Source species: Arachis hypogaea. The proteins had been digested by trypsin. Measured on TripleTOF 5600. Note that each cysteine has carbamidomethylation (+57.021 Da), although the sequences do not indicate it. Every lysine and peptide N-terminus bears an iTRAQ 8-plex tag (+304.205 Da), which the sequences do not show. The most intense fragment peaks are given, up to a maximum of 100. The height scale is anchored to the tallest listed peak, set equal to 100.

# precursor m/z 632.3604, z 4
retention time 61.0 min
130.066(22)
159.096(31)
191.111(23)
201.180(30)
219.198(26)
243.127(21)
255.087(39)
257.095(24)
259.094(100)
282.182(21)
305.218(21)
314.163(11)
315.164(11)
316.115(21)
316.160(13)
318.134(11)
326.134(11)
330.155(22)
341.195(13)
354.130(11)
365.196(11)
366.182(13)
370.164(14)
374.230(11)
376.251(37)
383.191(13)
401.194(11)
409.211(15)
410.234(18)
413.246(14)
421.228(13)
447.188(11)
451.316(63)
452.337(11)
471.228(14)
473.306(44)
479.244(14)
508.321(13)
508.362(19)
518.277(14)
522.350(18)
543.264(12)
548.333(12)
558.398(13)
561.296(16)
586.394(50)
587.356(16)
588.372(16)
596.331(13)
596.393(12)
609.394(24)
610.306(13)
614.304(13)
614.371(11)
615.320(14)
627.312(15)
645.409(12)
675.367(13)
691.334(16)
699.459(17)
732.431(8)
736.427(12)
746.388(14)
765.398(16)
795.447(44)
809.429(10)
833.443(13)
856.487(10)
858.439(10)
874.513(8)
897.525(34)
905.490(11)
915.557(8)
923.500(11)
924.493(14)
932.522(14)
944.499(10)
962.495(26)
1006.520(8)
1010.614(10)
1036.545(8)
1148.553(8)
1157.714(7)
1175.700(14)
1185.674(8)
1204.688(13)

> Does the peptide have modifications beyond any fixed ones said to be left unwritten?
None to report.

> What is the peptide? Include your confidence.
PALIESLFFPALQGETGK - confident

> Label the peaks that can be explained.
451.316 (y1+) | 609.394 (y3+) | 795.447 (y5+) | 923.500 (y6+) | 1204.688 (y9+) | 473.306 (b2+) | 586.394 (b3+) | 699.459 (b4+) | 915.557 (b6+) | 1175.700 (b8+) | 905.490 (y6-H2O+) | 897.525 (b6-H2O+) | 1010.614 (b7-H2O+) | 558.398 (a3+) | 282.182 (internal-PAL)

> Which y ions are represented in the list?
y1, y3, y5, y6 and y9.